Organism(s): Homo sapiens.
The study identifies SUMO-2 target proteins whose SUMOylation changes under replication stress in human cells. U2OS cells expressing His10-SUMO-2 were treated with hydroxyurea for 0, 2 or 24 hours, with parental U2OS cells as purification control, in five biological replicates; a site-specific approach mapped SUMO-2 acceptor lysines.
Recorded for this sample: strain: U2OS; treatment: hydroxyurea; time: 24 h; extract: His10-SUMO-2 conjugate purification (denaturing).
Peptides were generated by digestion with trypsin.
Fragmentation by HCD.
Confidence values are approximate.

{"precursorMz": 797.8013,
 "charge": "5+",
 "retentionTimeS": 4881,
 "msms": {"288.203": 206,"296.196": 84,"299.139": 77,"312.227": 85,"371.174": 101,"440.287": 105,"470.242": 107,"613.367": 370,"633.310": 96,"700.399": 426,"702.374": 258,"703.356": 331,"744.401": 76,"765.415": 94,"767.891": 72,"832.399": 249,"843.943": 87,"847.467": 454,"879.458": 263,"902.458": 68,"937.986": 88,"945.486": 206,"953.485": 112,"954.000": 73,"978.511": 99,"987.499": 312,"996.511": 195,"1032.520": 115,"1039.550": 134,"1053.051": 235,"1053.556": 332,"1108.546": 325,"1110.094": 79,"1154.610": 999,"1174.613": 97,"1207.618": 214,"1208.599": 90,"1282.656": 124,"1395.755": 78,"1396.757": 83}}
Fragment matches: 288.203 y2; 613.367 y5; 700.399 y6; 702.374 b19^3; 843.943 b15^2; 847.467 y7; 879.458 b16^2; 978.511 y8; 987.499 b18-18^2; 996.511 b18^2; 1053.051 b19^2; 1053.556 b19^2 isotope
Rank 1: RHEEPAITNGPRITNAFSIIETENSNNMFSPLDLR isolated at M+1
Confidence in the match: 85%
PTMs: none
Elemental formula: C171H271N51O57S
Calculated mass: 3982.9596 Da
Share of listed intensity explained: 43%
Protein match: Zinc finger and BTB domain-containing protein 38 (ZBTB38, Q8NAP3)
Residues: 152-186
Neutral mass: 3983.970 Da (M+1 peak)